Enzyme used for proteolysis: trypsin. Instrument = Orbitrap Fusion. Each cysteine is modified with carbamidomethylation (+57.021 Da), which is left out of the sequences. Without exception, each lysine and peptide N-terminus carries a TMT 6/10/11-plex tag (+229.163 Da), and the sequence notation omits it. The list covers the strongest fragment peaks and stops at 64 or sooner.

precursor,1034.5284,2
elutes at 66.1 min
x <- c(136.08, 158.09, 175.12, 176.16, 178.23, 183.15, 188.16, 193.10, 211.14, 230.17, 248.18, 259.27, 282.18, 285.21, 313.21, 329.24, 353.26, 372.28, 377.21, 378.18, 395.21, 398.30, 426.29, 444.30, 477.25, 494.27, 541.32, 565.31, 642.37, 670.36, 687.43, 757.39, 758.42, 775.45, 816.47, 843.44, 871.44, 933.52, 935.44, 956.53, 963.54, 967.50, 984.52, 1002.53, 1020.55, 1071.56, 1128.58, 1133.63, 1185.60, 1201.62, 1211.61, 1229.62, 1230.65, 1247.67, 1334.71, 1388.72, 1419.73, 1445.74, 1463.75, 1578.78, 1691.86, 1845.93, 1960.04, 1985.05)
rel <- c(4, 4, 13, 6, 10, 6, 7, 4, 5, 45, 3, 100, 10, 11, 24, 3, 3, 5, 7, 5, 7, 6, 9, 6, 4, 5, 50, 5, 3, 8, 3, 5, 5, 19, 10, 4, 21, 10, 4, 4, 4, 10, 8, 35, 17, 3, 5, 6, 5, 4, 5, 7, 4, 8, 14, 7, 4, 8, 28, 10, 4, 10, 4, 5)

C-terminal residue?
Arginine (R).

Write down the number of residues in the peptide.
It contains 17 residues.

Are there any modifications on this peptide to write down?
Yes, record oxidation on M1 and deamidation on N3.

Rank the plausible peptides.
1. M[+15.9949]LN[+0.9840]ESNISGTPLAVGYR - secure, 99%

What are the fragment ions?
136.08 (Y immonium) | 158.09 (y1-17) | 175.12 (y1) | 230.17 (whole tag) | 282.18 (int. PLA) | 377.21 (b1) | 378.18 (y3-17) | 395.21 (y3) | 426.29 (b2-64) | 477.25 (y4-17) | 494.27 (y4) | 541.32 (b3-64) | 565.31 (y5) | 670.36 (b4-64) | 757.39 (b5-64) | 758.42 (y7-17) | 775.45 (y7) | 871.44 (b6-64) | 933.52 (y9) | 935.44 (b6) | 984.52 (b7-64) | 1002.53 (y10-18) | 1020.55 (y10) | 1071.56 (b8-64) | 1128.58 (b9-64) | 1133.63 (y11) | 1229.62 (b10-64) | 1230.65 (y12-17) | 1247.67 (y12) | 1334.71 (y13) | 1445.74 (y14-18) | 1463.75 (y14) | 1578.78 (y15) | 1691.86 (y16)